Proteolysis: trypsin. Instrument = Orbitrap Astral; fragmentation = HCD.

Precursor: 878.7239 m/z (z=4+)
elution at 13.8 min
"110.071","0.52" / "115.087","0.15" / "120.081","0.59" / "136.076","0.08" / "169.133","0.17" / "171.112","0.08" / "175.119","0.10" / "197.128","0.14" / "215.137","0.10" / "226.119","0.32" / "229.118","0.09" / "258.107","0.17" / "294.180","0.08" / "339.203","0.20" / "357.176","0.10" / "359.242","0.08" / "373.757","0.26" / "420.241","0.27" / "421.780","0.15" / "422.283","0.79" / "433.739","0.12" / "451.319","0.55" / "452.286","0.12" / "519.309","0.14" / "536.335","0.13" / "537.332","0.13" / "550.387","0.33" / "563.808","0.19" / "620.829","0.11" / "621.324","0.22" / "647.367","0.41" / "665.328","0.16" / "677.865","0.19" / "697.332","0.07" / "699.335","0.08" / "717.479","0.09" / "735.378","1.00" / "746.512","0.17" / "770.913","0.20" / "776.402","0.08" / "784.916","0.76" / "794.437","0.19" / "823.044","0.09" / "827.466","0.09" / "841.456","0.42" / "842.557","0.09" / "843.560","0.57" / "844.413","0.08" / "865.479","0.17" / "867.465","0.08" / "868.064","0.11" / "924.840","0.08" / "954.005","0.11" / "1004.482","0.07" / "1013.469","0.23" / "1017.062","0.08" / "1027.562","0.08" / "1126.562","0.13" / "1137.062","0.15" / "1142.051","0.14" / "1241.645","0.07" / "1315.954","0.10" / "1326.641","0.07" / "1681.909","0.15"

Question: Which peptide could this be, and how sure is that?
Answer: [TMTpro]-VNGEVSHVDIDVLPQIIC[Carbamidomethyl]C[Carbamidomethyl]SEPPVVK[TMTpro]
Probability correct: 0.95

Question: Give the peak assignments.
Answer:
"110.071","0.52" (Imm-H) / "115.087","0.15" (unknown) / "120.081","0.59" (unknown) / "136.076","0.08" (unknown) / "169.133","0.17" (internal PV-CO) / "171.112","0.08" (unknown) / "175.119","0.10" (unknown) / "197.128","0.14" (internal PV) / "215.137","0.10" (unknown) / "226.119","0.32" (internal PQ) / "229.118","0.09" (internal EV) / "258.107","0.17" (unknown) / "294.180","0.08" (internal PPV) / "339.203","0.20" (internal LPQ) / "357.176","0.10" (unknown) / "359.242","0.08" (unknown) / "373.757","0.26" (y4++) / "420.241","0.27" (unknown) / "421.780","0.15" (unknown) / "422.283","0.79" (y5++) / "433.739","0.12" (unknown) / "451.319","0.55" (y1) / "452.286","0.12" (internal LPQI) / "519.309","0.14" (unknown) / "536.335","0.13" (unknown) / "537.332","0.13" (unknown) / "550.387","0.33" (y2) / "563.808","0.19" (b8++) / "620.829","0.11" (unknown) / "621.324","0.22" (b9++) / "647.367","0.41" (unknown) / "665.328","0.16" (unknown) / "677.865","0.19" (b10++) / "697.332","0.07" (unknown) / "699.335","0.08" (unknown) / "717.479","0.09" (unknown) / "735.378","1.00" (b11++) / "746.512","0.17" (y4) / "770.913","0.20" (unknown) / "776.402","0.08" (b12-NH3++) / "784.916","0.76" (b12++) / "794.437","0.19" (y11-H2O++) / "823.044","0.09" (unknown) / "827.466","0.09" (unknown) / "841.456","0.42" (b13++) / "842.557","0.09" (unknown) / "843.560","0.57" (y5) / "844.413","0.08" (unknown) / "865.479","0.17" (unknown) / "867.465","0.08" (y12++) / "868.064","0.11" (unknown) / "924.840","0.08" (unknown) / "954.005","0.11" (b15++) / "1004.482","0.07" (unknown) / "1013.469","0.23" (unknown) / "1017.062","0.08" (unknown) / "1027.562","0.08" (unknown) / "1126.562","0.13" (unknown) / "1137.062","0.15" (unknown) / "1142.051","0.14" (unknown) / "1241.645","0.07" (b9) / "1315.954","0.10" (unknown) / "1326.641","0.07" (b21-NH3++) / "1681.909","0.15" (b13)